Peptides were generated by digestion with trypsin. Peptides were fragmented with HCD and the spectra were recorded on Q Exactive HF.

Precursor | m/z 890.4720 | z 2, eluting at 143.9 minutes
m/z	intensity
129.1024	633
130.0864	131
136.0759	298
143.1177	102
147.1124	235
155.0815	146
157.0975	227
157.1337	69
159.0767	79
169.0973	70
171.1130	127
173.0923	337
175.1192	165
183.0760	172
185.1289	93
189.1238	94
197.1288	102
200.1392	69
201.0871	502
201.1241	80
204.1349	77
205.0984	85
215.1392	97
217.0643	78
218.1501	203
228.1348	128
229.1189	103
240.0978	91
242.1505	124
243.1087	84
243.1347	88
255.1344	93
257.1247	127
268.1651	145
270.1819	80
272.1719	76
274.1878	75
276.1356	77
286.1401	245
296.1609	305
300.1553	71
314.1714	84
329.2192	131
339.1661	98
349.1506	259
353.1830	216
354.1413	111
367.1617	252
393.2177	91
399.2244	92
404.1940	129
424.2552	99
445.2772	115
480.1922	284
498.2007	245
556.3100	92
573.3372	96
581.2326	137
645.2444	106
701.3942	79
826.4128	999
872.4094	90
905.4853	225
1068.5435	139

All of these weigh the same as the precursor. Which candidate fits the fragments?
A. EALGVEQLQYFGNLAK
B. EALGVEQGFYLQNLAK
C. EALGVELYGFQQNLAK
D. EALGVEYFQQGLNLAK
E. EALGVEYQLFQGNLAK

C
b and y ions that find a matching peak: 5 for A, 6 for B, 9 for C, 5 for D and 5 for E.

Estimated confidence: confident, 99%
Peak labels: 129.1024 (y1-H2O), 201.0871 (b2), 173.0923 (a2), 296.1609 (b3-H2O), 136.0759 (immonium Y), 286.1401 (int. GVE), 147.1124 (y1), 905.4853 (y8), 353.1830 (b4-H2O), 218.1501 (y2), 183.0760 (b2-H2O), 1068.5435 (y9), 130.0864 (y1-NH3), 404.1940 (int. FQQ), 242.1505 (int. ALG), 445.2772 (y4), 573.3372 (y5), 556.3100 (y5-NH3), 399.2244 (int. LGVE), 314.1714 (b3), 270.1819 (int. LGV), 201.1241 (y2-NH3), 701.3942 (y6), 200.1392 (y2-H2O)